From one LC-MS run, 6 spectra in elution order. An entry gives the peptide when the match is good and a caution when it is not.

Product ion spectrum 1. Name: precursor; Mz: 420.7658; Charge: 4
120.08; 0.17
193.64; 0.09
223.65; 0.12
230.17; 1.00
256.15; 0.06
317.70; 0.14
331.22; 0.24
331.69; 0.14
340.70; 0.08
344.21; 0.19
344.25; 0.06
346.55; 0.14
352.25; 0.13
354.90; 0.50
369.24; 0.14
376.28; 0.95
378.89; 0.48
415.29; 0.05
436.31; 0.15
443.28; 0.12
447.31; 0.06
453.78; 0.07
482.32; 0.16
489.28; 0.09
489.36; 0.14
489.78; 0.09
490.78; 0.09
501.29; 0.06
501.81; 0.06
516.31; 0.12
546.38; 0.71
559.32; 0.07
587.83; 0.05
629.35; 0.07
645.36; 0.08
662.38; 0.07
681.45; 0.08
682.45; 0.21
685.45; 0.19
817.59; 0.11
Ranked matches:
1. [TMT6plex]-RFEK[TMT6plex]N[Deamidated]GIK[TMT6plex] [high]
Mods: a TMT 6/10/11-plex tag on the N-terminus, a TMT 6/10/11-plex tag on K4, deamidation on N5 and a TMT 6/10/11-plex tag on K8; From protein: Uricase (Uox, P25688); Measured neutral mass: 1679.034 Da; Stretches of unproven order: F2-E3, K4-N5
Peak identities: 120.08 is imm F; 193.64 is b(1) 2+; 230.17 is intact tag; 331.69 is b(3) 2+; 376.28 is y(1); 378.89 is b(5) 3+; 489.36 is y(2); 501.81 is b(4)-NH3 2+; 516.31 is b(2)-NH3; 546.38 is y(3); 559.32 is b(5)-NH3 2+; 587.83 is b(6)-NH3 2+; 645.36 is b(3)-NH3; 662.38 is b(3)

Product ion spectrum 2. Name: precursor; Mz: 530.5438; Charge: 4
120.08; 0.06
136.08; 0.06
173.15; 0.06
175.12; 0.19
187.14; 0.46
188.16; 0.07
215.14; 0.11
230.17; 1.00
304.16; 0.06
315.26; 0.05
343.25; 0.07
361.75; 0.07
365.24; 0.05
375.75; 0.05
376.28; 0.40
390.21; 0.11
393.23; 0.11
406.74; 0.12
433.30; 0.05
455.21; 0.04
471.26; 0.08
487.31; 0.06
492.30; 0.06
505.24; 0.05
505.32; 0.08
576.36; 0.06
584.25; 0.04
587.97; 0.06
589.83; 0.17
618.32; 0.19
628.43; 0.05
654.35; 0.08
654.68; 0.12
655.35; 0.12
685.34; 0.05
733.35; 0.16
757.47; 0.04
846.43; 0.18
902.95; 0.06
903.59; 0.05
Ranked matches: no peptide assigned
Measured neutral mass: 2118.146 Da

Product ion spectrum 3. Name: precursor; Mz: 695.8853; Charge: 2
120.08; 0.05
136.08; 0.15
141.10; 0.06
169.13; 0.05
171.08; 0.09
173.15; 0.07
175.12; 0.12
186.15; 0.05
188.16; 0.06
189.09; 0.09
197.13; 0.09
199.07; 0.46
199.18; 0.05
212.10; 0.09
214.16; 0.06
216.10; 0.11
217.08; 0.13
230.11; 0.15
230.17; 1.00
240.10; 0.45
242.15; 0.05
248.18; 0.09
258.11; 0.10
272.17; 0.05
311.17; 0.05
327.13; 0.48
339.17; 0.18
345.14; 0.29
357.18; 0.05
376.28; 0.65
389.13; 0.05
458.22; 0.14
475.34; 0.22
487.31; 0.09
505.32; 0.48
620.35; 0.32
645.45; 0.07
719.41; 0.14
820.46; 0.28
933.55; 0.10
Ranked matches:
1. DTQLITVDEK[TMT6plex] [high]
Mods: a TMT 6/10/11-plex tag on K10; From protein: NADH dehydrogenase [ubiquinone] iron-sulfur protein 4, mitochondrial (Ndufs4, Q9CXZ1); Measured neutral mass: 1389.756 Da; Stretches of unproven order: D1-T2
Peak identities: 189.09 is a(2); 199.07 is b(2)-H2O; 212.10 is TQ-H2O internal; 214.16 is QL-CO internal; 217.08 is b(2); 230.11 is TQ internal; 230.17 is intact tag; 242.15 is QL internal; 327.13 is b(3)-H2O; 345.14 is b(3); 376.28 is y(1); 458.22 is b(4); 487.31 is y(2)-H2O; 505.32 is y(2); 620.35 is y(3); 719.41 is y(4); 820.46 is y(5); 933.55 is y(6)

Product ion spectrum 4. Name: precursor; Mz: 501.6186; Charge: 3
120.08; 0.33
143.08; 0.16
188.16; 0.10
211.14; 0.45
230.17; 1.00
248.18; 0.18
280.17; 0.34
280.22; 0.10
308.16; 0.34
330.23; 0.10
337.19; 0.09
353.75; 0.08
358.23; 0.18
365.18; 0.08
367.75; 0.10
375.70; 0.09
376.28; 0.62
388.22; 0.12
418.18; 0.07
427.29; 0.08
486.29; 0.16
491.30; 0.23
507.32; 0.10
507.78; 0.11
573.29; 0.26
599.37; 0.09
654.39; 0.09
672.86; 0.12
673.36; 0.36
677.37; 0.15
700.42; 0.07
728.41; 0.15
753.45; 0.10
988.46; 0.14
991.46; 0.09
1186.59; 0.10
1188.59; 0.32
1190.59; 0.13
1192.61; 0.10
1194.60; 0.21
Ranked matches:
1. [TMT6plex]-QQLEVFMK[TMT6plex] and a sodium ion in place of a proton (+21.982 Da), position not fixed by the fragments [fairly high]
Measured neutral mass: 1501.834 Da
Peak identities: 120.08 is imm F; 230.17 is intact tag; 330.23 is a(1); 358.23 is b(1); 376.28 is y(1); 486.29 is b(2); 507.32 is y(2); 599.37 is b(3); 654.39 is y(3); 753.45 is y(4)

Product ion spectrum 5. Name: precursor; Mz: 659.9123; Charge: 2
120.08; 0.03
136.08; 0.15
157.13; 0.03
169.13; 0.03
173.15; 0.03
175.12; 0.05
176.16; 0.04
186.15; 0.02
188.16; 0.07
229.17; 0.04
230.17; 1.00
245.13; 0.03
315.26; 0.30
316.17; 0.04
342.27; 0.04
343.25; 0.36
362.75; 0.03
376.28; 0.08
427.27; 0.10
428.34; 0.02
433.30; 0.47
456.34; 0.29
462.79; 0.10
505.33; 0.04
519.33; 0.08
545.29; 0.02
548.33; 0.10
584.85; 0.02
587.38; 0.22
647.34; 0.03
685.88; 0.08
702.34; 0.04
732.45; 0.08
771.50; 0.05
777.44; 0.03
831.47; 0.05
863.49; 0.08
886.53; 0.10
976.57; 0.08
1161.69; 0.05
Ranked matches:
1. [TMT6plex]-ILMAIN[Deamidated]GK[TMT6plex] [high]
Mods: a TMT 6/10/11-plex tag on the N-terminus, deamidation on N6 and a TMT 6/10/11-plex tag on K8; From protein: Membrane-associated progesterone receptor component 1 (Pgrmc1, O55022); Measured neutral mass: 1317.810 Da; Stretches of unproven order: A4-I5
Peak identities: 230.17 is intact tag; 245.13 is LM internal; 315.26 is a(1); 316.17 is LMA internal; 343.25 is b(1); 376.28 is y(1); 428.34 is a(2); 433.30 is y(2); 456.34 is b(2); 548.33 is y(3); 587.38 is b(3); 732.45 is y(5); 771.50 is b(5); 863.49 is y(6); 886.53 is b(6); 976.57 is y(7)

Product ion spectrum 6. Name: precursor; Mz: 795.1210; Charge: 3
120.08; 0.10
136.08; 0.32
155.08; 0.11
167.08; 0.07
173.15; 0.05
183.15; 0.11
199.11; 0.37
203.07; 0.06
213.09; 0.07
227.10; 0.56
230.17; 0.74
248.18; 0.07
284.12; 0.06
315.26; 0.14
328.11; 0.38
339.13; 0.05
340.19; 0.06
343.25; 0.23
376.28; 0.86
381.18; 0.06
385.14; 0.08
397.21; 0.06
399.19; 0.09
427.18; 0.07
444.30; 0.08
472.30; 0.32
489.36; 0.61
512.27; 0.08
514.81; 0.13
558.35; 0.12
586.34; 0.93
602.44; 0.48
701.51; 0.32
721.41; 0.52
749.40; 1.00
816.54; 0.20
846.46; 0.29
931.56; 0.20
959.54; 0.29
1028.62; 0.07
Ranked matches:
1. [TMT6plex]-LENYPIPELGPN[Deamidated]DVLLK[TMT6plex] [high]
Mods: a TMT 6/10/11-plex tag on the N-terminus, deamidation on N12 and a TMT 6/10/11-plex tag on K17; From protein: Sorbitol dehydrogenase (Sord, Q64442); Measured neutral mass: 2382.341 Da; Stretches of unproven order: P7-G10
Peak identities: 136.08 is imm Y; 155.08 is GP internal; 199.11 is PE-CO internal; 213.09 is PN[Deamidated] internal; 227.10 is PE internal; 230.17 is intact tag; 315.26 is a(1); 328.11 is PN[Deamidated]D internal; 340.19 is IPE internal; 343.25 is b(1); 376.28 is y(1); 385.14 is GPN[Deamidated]D internal; 397.21 is PELG internal; 427.18 is PN[Deamidated]DV internal; 444.30 is a(2); 472.30 is b(2); 489.36 is y(2); 514.81 is y(7) 2+; 558.35 is a(3); 586.34 is b(3); 602.44 is y(3); 701.51 is y(4); 721.41 is a(4); 749.40 is b(4); 816.54 is y(5); 846.46 is b(5); 931.56 is y(6); 959.54 is b(6); 1028.62 is y(7)

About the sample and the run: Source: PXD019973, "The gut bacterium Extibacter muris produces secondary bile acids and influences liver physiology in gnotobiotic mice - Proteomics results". Species of origin: Mus musculus. Mice were colonized from birth with the minimal microbiota Oligo-MM with or without Extibacter muris and fed a low-fat or high-fat diet for eight weeks. Liver proteomes were measured by TMT-labelled untargeted proteomics to assess the effect of E. muris colonization. Sample conditions: material: liver. Protease: trypsin. The instrument in this experiment was Q Exactive HF.